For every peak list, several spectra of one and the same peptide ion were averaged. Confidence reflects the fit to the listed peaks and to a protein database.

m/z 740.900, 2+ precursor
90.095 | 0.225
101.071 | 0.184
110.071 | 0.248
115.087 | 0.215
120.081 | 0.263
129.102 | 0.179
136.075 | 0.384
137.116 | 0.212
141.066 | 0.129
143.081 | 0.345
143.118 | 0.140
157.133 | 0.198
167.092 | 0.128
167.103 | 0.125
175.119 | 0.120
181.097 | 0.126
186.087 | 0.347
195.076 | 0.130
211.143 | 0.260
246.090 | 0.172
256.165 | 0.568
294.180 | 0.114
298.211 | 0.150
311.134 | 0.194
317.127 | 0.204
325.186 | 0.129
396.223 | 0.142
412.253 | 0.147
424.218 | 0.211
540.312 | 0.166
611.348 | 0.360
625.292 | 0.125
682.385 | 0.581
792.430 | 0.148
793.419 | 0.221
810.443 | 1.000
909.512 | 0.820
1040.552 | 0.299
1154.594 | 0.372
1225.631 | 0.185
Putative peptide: AALANMVQAAQNLR[Label:13C(6)15N(4)] [99%]
Calculated monoisotopic mass: 1479.7856 Da; Share of listed intensity explained: 64%; Order not shown by the fragments: L13-R14
Peaks accounted for:
y2+: 298.211
y3+: 412.253
y4+: 540.312
y5+: 611.348
y6+: 682.385
y7+: 810.443
y8+: 909.512
y9+: 1040.552
y10+: 1154.594
y11+: 1225.631
b2+: 143.081
b3+: 256.165
y7-NH3+: 793.419
b5-NH3+: 424.218
a2+: 115.087
internal-AN: 186.087
internal-NM: 246.090
internal-ANM: 317.127
imm. Q: 101.071

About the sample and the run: This sample is of Escherichia coli origin. The technique used to fragment the peptides was HCD.